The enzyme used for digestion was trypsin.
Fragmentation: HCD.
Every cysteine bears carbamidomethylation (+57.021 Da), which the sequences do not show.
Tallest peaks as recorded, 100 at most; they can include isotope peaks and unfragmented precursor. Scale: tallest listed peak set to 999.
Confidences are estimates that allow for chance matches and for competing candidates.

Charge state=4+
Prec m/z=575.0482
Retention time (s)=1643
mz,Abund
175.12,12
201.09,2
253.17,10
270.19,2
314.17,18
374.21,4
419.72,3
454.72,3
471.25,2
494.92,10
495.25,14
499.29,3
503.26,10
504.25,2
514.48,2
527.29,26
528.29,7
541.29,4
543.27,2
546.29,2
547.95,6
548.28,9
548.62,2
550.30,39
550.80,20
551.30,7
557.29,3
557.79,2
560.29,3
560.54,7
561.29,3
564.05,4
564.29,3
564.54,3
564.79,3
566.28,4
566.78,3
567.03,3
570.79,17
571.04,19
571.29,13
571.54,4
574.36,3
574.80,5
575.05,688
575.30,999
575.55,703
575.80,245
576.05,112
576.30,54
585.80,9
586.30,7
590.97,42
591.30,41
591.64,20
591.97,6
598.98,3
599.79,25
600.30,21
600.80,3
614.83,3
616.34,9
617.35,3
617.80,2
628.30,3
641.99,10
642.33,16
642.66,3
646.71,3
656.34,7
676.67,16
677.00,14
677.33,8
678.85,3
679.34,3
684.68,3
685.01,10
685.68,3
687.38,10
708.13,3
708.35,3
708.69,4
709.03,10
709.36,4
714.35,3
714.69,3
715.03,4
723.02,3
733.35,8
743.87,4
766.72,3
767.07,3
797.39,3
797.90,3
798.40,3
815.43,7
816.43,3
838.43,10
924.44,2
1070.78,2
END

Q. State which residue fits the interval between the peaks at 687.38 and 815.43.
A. Gap of 128.05 observed, consistent with residue mass 128.06 for glutamine (Q).

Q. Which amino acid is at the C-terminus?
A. Arginine, i.e. R.

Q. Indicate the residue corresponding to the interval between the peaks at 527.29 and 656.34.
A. The interval measures 129.05 and matches glutamate (E), residue mass 129.04.

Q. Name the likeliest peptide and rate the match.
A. LRQEEREQEQRQALEQAR
Conf.: 99%
Other candidates: none in contention

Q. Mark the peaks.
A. 175.12 (y1), 374.21 (y3), 503.26 (y4), 616.34 (y5), 687.38 (y6), 815.43 (y7), 550.30 (y9^2), 614.83 (y10^2), 678.85 (y11^2), 547.95 (y13^3), 590.97 (y14^3), 676.67 (y16^3), 270.19 (b2), 527.29 (b4), 656.34 (b5), 471.25 (b7^2), 599.79 (b9^2), 494.92 (b11^3), 561.29 (b13^3), 598.98 (b14^3), 641.99 (b15^3), 684.68 (b16^3), 708.35 (b17^3), 541.29 (y9-H2O^2), 253.17 (b2-NH3), 924.44 (b7-NH3), 733.35 (b11-NH3^2), 797.39 (b12-NH3^2), 570.79 (parent-NH3^4), 575.05 (parent^4), 314.17 (ALE internal), 495.25 (b11^3 M+1), 548.28 (y13^3 M+1), 548.62 (y13^3 M+2), 550.80 (y9^2 M+1), 551.30 (y9^2 M+2), 571.04 (parent-NH3^4 M+1), 571.29 (parent-NH3^4 M+2), 571.54 (parent-NH3^4 M+3), 575.30 (parent^4 M+1), 575.55 (parent^4 M+2), 575.80 (parent^4 M+3), 591.30 (y14^3 M+1), 591.64 (y14^3 M+2), 591.97 (y14^3 M+3), 600.30 (b9^2 M+1), 600.80 (b9^2 M+2), 617.35 (y5 M+1), 642.33 (b15^3 M+1), 642.66 (b15^3 M+2), 677.00 (y16^3 M+1), 677.33 (y16^3 M+2), 708.69 (b17^3 M+1), 816.43 (y7 M+1)

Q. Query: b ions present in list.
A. b2, b4, b5, b7, b9, b11, b13, b14, b15, b16 and b17.

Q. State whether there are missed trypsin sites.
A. The enzyme failed to cut after R2, R6 and R11, giving a count of 3.

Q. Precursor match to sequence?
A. Referenced to the computed m/z of 575.0481, the error is +0.2 ppm.